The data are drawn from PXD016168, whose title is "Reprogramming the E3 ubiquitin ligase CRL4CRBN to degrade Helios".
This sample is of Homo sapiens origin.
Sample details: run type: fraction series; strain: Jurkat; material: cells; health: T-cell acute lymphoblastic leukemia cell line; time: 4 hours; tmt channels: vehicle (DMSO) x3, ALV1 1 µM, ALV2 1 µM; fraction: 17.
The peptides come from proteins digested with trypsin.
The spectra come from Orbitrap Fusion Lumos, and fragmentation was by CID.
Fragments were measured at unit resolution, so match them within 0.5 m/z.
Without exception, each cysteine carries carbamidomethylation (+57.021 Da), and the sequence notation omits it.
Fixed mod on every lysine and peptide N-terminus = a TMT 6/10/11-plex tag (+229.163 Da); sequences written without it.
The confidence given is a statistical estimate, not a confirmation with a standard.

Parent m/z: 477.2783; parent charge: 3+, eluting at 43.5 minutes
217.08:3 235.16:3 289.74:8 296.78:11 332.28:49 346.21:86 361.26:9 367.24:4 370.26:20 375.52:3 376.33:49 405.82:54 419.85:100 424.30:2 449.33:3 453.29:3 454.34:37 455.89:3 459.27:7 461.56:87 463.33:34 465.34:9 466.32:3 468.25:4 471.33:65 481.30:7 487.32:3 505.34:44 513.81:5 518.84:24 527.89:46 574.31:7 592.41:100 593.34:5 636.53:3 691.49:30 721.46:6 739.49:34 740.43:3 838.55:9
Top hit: HGGPLFSEK [0.99]
PTMs: only the fixed ones
Formula: C60[13C]8H106N14[15N]2O17
Calculated mass: 1428.8131 Da
Cleavages seen: 8 of 8
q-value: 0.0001
Observed mass: 1428.813 Da
Stretches of unproven order: none
Annotated peaks: b4^2+ (289.74), y3^2+ (296.78), b5^2+ (346.21), y4-H2O^2+ (361.26), b1 (367.24), y4^2+ (370.26), y1 (376.33), b6^2+ (419.85), b2 (424.30), a3 (453.29), b7-H2O^2+ (454.34), b7^2+ or b3-H2O (463.33), p-H2O^3+ (471.33), b3 (481.30), y2-H2O (487.32), y2 (505.34), b8-H2O^2+ (518.84), b8^2+ (527.89), y3-H2O (574.31), y3 (592.41), y3 13C (593.34), b5 (691.49), y4-H2O (721.46), y4 (739.49), y4 13C (740.43), b6 (838.55)